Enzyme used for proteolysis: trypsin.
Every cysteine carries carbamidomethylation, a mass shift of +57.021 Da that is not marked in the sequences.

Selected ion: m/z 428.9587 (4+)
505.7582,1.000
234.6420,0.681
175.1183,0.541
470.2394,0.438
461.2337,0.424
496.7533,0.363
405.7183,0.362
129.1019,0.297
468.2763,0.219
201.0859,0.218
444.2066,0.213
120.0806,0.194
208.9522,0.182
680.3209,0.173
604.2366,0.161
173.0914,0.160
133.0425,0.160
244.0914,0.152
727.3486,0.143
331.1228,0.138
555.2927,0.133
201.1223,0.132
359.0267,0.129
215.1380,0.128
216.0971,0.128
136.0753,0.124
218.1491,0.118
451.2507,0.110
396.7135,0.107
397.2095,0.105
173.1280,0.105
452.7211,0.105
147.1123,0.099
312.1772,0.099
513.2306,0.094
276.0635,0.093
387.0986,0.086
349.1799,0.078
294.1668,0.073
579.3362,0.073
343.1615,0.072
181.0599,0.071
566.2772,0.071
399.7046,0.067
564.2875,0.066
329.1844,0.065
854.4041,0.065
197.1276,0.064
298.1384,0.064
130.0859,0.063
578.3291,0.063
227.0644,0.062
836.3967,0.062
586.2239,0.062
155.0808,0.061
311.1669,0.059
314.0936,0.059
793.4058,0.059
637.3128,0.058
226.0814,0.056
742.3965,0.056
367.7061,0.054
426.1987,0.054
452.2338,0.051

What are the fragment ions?
133.0425 [imm(C(cam))] | 173.0914 [int. AE-CO] | 173.1280 [a2] | 175.1183 [y1] | 201.0859 [int. AE] | 201.1223 [b2] | 216.0971 [int. SQ] | 234.6420 [y3²⁺] | 244.0914 [int. QD] | 276.0635 [int. DC] | 294.1668 [int. HR] | 311.1669 [b3-H2O] | 329.1844 [b3] | 331.1228 [int. SQD] | 343.1615 [int. IND] | 349.1799 [y5²⁺] | 396.7135 [y6-H2O²⁺] | 397.2095 [y6-NH3²⁺] | 405.7183 [y6²⁺] | 426.1987 [b4-H2O] | 444.2066 [b4] | 451.2507 [y3-NH3] | 461.2337 [y7-H2O²⁺] | 468.2763 [y3] | 470.2394 [y7²⁺] | 496.7533 [y8-H2O²⁺] | 505.7582 [y8²⁺] | 555.2927 [y9²⁺] | 566.2772 [y4-NH3] | 586.2239 [b5-H2O] | 604.2366 [b5] | 680.3209 [y5-NH3] | 793.4058 [y6-NH3]

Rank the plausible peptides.
LSQDCVAEINDHRR
P(correct): 0.99
Not ruled out: -

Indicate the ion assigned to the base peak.
m/z 505.7582 is due to y8²⁺, that is, the last 8 residues (AEINDHRR), charge 2+.

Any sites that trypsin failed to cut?
1; cleavage was missed after R13.

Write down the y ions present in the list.
y1, y3, y5, y6, y7, y8 and y9.